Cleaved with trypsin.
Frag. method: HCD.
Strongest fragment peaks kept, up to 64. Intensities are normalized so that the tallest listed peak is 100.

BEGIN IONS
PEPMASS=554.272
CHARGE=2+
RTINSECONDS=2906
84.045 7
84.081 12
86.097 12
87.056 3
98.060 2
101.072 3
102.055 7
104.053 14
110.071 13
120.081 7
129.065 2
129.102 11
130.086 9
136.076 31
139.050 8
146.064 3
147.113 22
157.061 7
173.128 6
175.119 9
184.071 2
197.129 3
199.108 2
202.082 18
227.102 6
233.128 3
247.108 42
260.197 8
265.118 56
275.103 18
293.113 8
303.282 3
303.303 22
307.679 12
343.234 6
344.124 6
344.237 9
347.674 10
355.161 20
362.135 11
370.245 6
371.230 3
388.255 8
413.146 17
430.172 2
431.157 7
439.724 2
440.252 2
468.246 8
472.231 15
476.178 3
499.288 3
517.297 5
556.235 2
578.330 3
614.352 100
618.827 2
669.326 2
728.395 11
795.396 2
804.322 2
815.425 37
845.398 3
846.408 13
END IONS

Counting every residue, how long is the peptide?
Residues: 9.

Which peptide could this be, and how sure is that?
1. EYSNPEQIK | 0.90

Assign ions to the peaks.
  84.05 immonium E-18
  84.08 immonium K-17
  86.10 immonium L/I
  87.06 immonium N
  101.07 immonium Q
  102.06 a1
  129.10 y1-18
  130.09 y1-17
  136.08 immonium Y
  147.11 y1
  184.07 int(SN-18)
  199.11 int(PE-28)
  202.08 int(SN)
  227.10 int(PE)
  260.20 y2
  265.12 a2
  275.10 b2-18
  293.11 b2
  307.68 y5^2
  355.16 int(PEQ)
  362.14 b3-18
  370.25 y3-18
  371.23 y3-17
  388.26 y3
  468.25 int(PEQI)
  476.18 b4-18
  499.29 y4-18
  517.30 y4
  614.35 y5
  728.40 y6
  815.43 y7

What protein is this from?
Chromodomain-helicase-DNA-binding protein 1 (Chd1, P40201), residues 1464 to 1472.

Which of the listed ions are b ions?
b2.

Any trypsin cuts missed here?
Missed cleavages: none.